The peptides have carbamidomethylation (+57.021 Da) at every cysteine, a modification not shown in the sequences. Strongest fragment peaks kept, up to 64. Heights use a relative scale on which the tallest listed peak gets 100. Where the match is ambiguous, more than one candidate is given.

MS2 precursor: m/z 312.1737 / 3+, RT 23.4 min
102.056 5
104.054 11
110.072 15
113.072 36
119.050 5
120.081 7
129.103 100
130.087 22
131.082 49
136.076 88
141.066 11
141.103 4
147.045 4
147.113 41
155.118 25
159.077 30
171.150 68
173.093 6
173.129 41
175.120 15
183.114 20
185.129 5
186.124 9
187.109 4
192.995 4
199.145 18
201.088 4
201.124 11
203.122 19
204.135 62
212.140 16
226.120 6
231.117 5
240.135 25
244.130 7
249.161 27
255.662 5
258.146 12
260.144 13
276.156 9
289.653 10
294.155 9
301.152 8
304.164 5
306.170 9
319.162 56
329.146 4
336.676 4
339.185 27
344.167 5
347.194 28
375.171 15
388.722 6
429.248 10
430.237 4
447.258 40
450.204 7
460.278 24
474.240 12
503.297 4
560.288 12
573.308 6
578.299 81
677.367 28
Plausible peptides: {"GTVVMKDGK": 0.99}
Molecular formula: C39H71N11O13S; Calculated mass: 933.4954 Da; Explained intensity: 70%; Backbone bonds with an ion: 7 of 8; Neutral mass: 933.499 Da
What each peak is: immonium M 104.054, y1-H2O 129.103, y1-NH3 130.087, a2 131.082, b2-H2O 141.066, y1 147.113, b2 159.077, internal VV-CO 171.150, internal TV-CO 173.129, internal TV-H2O 183.114, y2-H2O 186.124, y2-NH3 187.109, internal VV 199.145, internal TV 201.124, internal VM-CO 203.122, y2 204.135, internal VM 231.117, b3-H2O 240.135, internal KD 244.130, b3 258.146, internal MK 260.144, y5 2+ 289.653, y3-H2O 301.152, prec-H2O 3+ 306.170, y3 319.162, y6 2+ 339.185, internal MKD 375.171, y7 2+ 388.722, y4-H2O 429.248, y4 447.258, internal VMKD 474.240, y5-H2O 560.288, y5 578.299, y6 677.367

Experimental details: The specimen is from Homo sapiens. Sample conditions: material: colorectal tissue, microdissected cells (FFPE); clinical group: adenoma. Protease for the digest: trypsin. Fragmented by HCD.